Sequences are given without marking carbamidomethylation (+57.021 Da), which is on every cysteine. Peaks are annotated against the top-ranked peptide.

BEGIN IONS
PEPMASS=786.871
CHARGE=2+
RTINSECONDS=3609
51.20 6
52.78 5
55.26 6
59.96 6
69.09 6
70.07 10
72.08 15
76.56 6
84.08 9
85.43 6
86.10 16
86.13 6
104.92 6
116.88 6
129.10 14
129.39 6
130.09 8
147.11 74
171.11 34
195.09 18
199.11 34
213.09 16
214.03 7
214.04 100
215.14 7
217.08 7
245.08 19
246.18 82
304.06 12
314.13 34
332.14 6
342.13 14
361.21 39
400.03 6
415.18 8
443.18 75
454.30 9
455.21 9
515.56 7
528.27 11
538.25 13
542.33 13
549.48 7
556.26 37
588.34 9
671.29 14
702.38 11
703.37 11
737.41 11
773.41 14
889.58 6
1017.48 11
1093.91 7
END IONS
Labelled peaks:
y1: 147.11
y2: 246.18
y3: 361.21
y5: 588.34
y6: 702.38
y7: 773.41
y9: 1017.48
b2: 199.11
b3: 314.13
b4: 443.18
b5: 556.26
b6: 671.29
y1-H2O: 129.10
y1-NH3: 130.09
b5-H2O: 538.25
a2: 171.11
a4: 415.18
a5: 528.27
int. PD: 213.09
int. DE-CO: 217.08
int. DE: 245.08
int. PDE: 342.13
int. PDEI: 455.21
imm P: 70.07
imm V: 72.08
imm K-NH3: 84.08
imm L/I: 86.10
Sequences that fit:
#1 TPDEIDEANNIDVK [near certain]
PTMs: none | Formula: C65H105N17O28 | Theoretical neutral mass: 1571.7315 Da | Backbone bonds with an ion: 11 of 13 | Protein match: Cytochrome b-c1 complex subunit Rieske, mitochondrial (CNAG_02315, J9VM14) | Taxon: Cryptococcus neoformans | Stretches of unproven order: T1-P2, N10-I11

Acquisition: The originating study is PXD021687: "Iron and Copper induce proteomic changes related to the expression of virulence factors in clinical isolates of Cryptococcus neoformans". The sample was obtained from Cryptococcus neoformans VNI. Experimental condition: strain: clinical isolate 2807 (VNI); material: cytoplasmic protein extract of yeast cells; medium: minimal medium. Protein cleavage by trypsin. The instrument used was Q Exactive HF.